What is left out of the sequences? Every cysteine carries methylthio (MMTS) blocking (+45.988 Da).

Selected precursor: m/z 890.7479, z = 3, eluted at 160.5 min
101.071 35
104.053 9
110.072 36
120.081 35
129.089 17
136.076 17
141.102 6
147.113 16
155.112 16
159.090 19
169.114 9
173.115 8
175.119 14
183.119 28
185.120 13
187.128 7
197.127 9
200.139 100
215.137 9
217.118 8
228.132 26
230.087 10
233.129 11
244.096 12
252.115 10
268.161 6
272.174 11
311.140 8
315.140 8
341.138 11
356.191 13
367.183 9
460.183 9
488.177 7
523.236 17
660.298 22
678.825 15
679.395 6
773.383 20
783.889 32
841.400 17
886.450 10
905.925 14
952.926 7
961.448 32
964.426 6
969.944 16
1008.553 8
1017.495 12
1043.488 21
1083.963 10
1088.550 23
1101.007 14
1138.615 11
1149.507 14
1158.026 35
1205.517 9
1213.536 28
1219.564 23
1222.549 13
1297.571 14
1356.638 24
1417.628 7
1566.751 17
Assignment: NLQDNFQEDPIHMAMIIHNCLK
Conf.: 0.99
Precursor error: -0.1 ppm
Intensity explained: 64%
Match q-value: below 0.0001
Observed mass: 2669.222 Da
Peaks accounted for: 101.071 [immonium Q] | 104.053 [immonium M] | 110.072 [immonium H] | 120.081 [immonium F] | 147.113 [y1] | 200.139 [a2] | 228.132 [b2] | 356.191 [b3] | 523.236 [y4] | 660.298 [y5] | 678.825 [y11 2+] | 773.383 [y6] | 783.889 [y13 2+] | 841.400 [y14 2+] | 886.450 [y7] | 905.925 [y15 2+] | 961.448 [y16-NH3 2+] | 969.944 [y16 2+] | 1017.495 [y8] | 1043.488 [y17 2+] | 1088.550 [y9] | 1149.507 [y19-NH3 2+] | 1158.026 [y19 2+] | 1213.536 [y20-NH3 2+] | 1219.564 [y10] | 1297.571 [b11-NH3] | 1356.638 [y11] | 1566.751 [y13]

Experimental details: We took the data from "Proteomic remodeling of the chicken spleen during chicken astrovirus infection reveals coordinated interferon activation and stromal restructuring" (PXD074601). The sample derives from Gallus gallus. Protease: trypsin. Data were collected on Q Exactive.